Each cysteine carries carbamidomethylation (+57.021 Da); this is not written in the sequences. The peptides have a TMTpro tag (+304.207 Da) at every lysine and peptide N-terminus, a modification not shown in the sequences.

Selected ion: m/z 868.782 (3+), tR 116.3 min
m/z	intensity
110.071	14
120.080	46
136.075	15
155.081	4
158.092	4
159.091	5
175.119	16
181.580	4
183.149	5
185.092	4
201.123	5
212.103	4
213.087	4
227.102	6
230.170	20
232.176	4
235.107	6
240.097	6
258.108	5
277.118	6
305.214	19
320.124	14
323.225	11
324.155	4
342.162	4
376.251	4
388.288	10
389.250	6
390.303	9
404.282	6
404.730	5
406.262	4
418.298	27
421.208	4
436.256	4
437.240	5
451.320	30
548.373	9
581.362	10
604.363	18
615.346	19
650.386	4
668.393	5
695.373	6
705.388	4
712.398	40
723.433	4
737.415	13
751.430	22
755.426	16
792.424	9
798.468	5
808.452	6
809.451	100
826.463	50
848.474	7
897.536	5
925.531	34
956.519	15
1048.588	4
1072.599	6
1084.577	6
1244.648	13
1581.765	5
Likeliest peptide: LYSSAVFGDFEQFPPPEITR
Estimated confidence: 0.99
PTMs: only the fixed ones
Chemical formula: C116[13C]7H179N25[15N]2O35
Calculated monoisotopic mass: 2603.3232 Da
Matched intensity: 71%
Cleavages seen: 15 of 19
Source protein: DEAH (Asp-Glu-Ala-His) box polypeptide 37 (Dhx37, Q6NZL1)
Position in protein: 676-695
Observed mass: 2603.324 Da
Matched peaks:
mz,ion
120.080,imm(F)
136.075,imm(Y)
158.092,y1-NH3
175.119,y1
227.102,PE internal
240.097,EQ-H2O internal
258.108,EQ internal
277.118,FE internal
305.214,tag ion
320.124,FGD internal
324.155,PPE internal
389.250,y3
390.303,a1
418.298,b1
421.208,PPPE internal
437.240,PPEI internal
581.362,b2
615.346,y5
650.386,b3-H2O
668.393,b3
695.373,y6-NH3
712.398,y6
737.415,b4-H2O
755.426,b4
792.424,y7-NH3
798.468,a5
808.452,b5-H2O
809.451,y7
826.463,b5
897.536,a6
925.531,b6
956.519,y8
1072.599,b7
1084.577,y9
1244.648,b9

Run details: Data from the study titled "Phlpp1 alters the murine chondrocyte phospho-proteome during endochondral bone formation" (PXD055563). Sampled organism(s): Mus musculus. Conditions of this sample: material: chondrocytes; extract: total protein (unenriched); fraction: 07. For digestion, trypsin was used. Instrument = Orbitrap Fusion Lumos.